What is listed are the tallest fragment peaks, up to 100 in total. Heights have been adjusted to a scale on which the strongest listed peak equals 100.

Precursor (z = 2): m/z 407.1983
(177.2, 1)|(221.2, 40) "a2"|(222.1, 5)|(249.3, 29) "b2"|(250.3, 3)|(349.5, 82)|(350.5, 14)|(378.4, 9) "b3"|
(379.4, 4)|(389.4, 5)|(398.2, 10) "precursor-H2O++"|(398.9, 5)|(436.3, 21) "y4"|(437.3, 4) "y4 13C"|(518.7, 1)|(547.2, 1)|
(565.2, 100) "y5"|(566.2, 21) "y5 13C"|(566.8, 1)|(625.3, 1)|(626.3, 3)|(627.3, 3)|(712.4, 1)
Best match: TFEGGFR
Match confidence: 0.98
Molecular formula: C37H52N10O11; Calculated mass: 812.3817 Da; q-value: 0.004; Source protein: NAD(P)H-quinone oxidoreductase chain 5 (ndhF, Q55429); Location: 453-459; Taxon: Synechocystis sp.; Peptide ends: one end was not made by the enzyme; Order taken from the database: T1-F2, G4-R7

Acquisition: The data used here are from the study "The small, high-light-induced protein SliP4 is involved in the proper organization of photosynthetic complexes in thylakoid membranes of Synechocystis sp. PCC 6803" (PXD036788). Organism of origin: Synechocystis sp. PCC 6803. The study characterises SliP4, a 37-amino-acid high-light-induced protein of Synechocystis sp. PCC 6803, and its association with photosystem I, photosystem II and NDH1 complexes. FLAG-tagged SliP4 and associated proteins were purified from wild-type, PSI-less and PSII-less backgrounds, separated by native and SDS gels, and gel bands or spots were identified by mass spectrometry. Protease: trypsin. Spectra from LTQ Orbitrap Velos. Low-resolution MS/MS; allow 0.5 m/z on fragment masses.